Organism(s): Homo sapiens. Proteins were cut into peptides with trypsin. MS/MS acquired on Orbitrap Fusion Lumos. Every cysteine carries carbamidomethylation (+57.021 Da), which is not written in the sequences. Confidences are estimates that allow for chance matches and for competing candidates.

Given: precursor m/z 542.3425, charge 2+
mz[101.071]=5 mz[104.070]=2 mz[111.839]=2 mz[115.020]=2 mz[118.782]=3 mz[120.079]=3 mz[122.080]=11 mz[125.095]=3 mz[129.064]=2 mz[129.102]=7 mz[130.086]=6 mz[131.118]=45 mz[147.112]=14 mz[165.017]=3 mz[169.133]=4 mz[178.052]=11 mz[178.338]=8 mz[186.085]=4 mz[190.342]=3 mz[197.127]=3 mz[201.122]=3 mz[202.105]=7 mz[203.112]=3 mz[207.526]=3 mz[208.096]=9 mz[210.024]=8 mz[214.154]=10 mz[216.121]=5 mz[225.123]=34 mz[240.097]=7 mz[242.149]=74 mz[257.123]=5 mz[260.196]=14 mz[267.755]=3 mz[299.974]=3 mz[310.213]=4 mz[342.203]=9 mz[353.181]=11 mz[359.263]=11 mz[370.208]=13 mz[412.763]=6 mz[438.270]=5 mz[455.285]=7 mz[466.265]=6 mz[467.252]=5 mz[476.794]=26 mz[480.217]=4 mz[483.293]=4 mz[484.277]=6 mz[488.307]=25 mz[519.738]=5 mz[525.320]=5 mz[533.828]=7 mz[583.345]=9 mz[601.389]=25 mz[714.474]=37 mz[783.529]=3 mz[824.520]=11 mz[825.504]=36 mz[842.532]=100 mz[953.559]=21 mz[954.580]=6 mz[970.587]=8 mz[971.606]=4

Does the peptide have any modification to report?
No, none.

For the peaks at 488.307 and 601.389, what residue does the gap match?
Peak-to-peak difference 113.082; matches leucine or isoleucine (L/I), residue mass 113.084.

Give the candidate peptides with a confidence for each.
LQQLIEVLK
Confidence: 99%

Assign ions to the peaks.
842.532 y(7), 242.149 b(2), 714.474 y(6), 825.504 y(7)-NH3, 225.123 b(2)-NH3, 476.794 y(8)-H2O++, 601.389 y(5), 488.307 y(4), 953.559 y(8)-NH3, 147.112 y(1), 260.196 y(2), 370.208 b(3), 359.263 y(3), 824.520 y(7)-H2O, 353.181 b(3)-NH3, 214.154 a(2), 342.203 internal IEV, 970.587 y(8), 533.828 prec-NH3++, 129.102 y(1)-H2O, 455.285 internal LIEV, 484.277 internal QLIE, 412.763 y(7)-H2O++, 466.265 b(4)-NH3, 130.086 y(1)-NH3, 101.071 immonium Q, 257.123 internal QQ, 483.293 b(4)

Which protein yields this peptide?
Acrosin (ACR, P10323), residues 388 to 396.